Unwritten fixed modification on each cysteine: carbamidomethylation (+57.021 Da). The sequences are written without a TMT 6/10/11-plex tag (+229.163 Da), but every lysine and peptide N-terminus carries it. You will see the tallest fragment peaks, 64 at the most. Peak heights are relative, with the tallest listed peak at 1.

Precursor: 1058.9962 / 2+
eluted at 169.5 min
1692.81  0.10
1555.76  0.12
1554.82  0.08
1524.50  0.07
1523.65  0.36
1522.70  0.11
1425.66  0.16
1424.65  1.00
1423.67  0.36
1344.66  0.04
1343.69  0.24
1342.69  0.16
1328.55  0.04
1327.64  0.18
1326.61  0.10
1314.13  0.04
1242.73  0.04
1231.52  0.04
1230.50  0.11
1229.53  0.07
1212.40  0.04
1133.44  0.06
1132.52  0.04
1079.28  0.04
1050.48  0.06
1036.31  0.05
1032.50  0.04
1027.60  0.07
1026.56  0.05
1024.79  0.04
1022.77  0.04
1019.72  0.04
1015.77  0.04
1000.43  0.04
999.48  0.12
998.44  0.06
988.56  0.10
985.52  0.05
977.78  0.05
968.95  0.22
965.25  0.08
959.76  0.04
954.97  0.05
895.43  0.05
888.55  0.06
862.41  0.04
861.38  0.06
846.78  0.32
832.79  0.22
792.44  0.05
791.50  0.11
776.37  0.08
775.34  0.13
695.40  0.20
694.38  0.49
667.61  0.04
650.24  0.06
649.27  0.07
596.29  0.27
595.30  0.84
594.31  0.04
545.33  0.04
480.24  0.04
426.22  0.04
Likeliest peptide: SYDVPPPPMEPDHPFY
Probability: 99%
Modifications: only the fixed ones | Molecular formula: C97[13C]4H138N19[15N]O28S | Precursor error: -1.7 ppm | Backbone bonds with an ion: 10 of 15 | Source protein: Phosphoglycerate mutase 1 (Pgam1, Q9DBJ1) | Protein positions: 118-133 | Measured neutral mass: 2115.978 Da
What each peak is: 426.22 [y3], 480.24 [b2], 545.33 [y4-18], 595.30 [b3], 596.29 [b3 isotope], 694.38 [b4], 695.40 [b4 isotope], 775.34 [y6], 776.37 [y6 isotope], 791.50 [b5], 792.44 [b5 isotope], 846.78 [b13^2+], 888.55 [b6], 968.95 [b15^2+], 985.52 [b7], 1132.52 [y9], 1229.53 [y10], 1326.61 [y11], 1342.69 [b10], 1423.67 [y12], 1522.70 [y13], 1554.82 [b12]

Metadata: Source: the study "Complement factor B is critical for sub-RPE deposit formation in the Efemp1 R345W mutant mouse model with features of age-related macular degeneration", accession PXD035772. The sample is from Mus musculus. Digest: trypsin. Tandem mass spectra were obtained on Orbitrap Fusion Lumos by means of CID fragmentation. Fragments were measured at unit resolution, so match them within 0.5 m/z.